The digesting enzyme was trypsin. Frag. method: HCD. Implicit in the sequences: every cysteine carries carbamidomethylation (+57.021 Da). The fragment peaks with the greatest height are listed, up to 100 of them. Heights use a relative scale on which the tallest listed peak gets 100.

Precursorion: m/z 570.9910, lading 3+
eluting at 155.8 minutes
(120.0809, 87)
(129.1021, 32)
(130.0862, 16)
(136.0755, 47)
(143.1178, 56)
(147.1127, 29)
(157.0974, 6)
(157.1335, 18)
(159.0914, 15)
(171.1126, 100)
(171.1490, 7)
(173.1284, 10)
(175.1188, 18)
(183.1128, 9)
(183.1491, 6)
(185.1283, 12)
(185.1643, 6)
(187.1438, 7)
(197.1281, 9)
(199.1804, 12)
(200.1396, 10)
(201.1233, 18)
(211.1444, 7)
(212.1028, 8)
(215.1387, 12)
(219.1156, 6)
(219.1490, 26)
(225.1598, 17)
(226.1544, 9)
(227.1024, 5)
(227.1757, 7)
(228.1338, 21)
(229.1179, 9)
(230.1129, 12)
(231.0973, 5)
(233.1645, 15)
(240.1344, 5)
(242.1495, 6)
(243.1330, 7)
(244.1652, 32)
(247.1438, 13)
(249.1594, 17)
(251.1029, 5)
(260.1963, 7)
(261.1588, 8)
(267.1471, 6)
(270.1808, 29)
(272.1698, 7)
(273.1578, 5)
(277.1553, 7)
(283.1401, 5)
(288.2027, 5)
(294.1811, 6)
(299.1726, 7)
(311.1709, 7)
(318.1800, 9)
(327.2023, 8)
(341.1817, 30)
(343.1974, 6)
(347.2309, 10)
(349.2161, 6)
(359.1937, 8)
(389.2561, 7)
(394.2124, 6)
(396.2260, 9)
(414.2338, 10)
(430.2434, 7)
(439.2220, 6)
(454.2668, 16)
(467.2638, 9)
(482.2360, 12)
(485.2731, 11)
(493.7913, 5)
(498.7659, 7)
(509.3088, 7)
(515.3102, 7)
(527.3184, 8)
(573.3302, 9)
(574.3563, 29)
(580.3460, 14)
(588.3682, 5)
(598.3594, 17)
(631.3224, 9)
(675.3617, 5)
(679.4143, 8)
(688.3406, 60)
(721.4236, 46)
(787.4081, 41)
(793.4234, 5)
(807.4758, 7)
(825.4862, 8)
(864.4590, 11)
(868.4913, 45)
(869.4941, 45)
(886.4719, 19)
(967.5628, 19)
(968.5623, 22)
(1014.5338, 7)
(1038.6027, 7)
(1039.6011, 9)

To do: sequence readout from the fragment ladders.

The neutral mass of the precursor (m/z 570.9910, 3+) is 1709.951 Da.

y ions in order from the C-terminus, measured from water plus a proton (19.018):
y1 147.1127: +128.0949 = K
y2 244.1652: +97.0525 = P
y3 430.2434: +186.0782 = W
y5 631.3224: +201.0790 = a gap that fits N + S (order open)
y6 688.3406: +57.0182 = G
y7 787.4081: +99.0675 = V
y8 886.4719: +99.0638 = V
y9 1014.5338: +128.0619 = Q
Difference between MH+ and the last y ion: 696.42 = a gap of unknown composition

b ladder as read from the N-terminus, with a proton (1.007) as the base:
b2 171.1126: +170.1053 = a gap that fits A + V, or G + L/I (order open)
b4 343.1974: +172.0848 = a gap that fits A + T (order open)
b5 414.2338: +71.0364 = A
b6 527.3184: +113.0846 = L/I
b7 598.3594: +71.0410 = A
b9 825.4862: +227.1268 = a gap that fits A + R, or L/I + N, or Q + V (order open)

b 598.3594 plus y 1014.5338 differs from the neutral mass plus two protons by 99.07 = V

Reading, N- to C-terminus: [170.1053 Da][172.0848 Da]ALAVQVVG[201.0790 Da]WPK (unresolved stretches are given as masses). L = Leu or Ile.

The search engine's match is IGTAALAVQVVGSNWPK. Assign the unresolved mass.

Gap 170.1053 -> IG (170.106)
Gap 172.0848 -> TA (172.085)
Gap 201.0790 -> SN (201.075)
The whole peptide comes to 1709.946 Da, against 1709.951 measured.

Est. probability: 0.98
Peak identities: y1-H2O 129.1021, y1-NH3 130.0862, a2 143.1178, y1 147.1127, W immonium 159.0914, b2 171.1126, GTA-H2O internal 212.1028, y2-H2O 226.1544, GTA internal 230.1129, y2 244.1652, AVQ internal 299.1726, VQV internal 327.2023, b4 343.1974, y7(2+) 394.2124, b5-H2O 396.2260, b5 414.2338, y3 430.2434, y9-H2O(2+) 498.7659, b6-H2O 509.3088, b6 527.3184, b7-H2O 580.3460, b7 598.3594, y5 631.3224, b8-H2O 679.4143, y6 688.3406, y7 787.4081, b9-H2O 807.4758, b9 825.4862, y8 886.4719, y9 1014.5338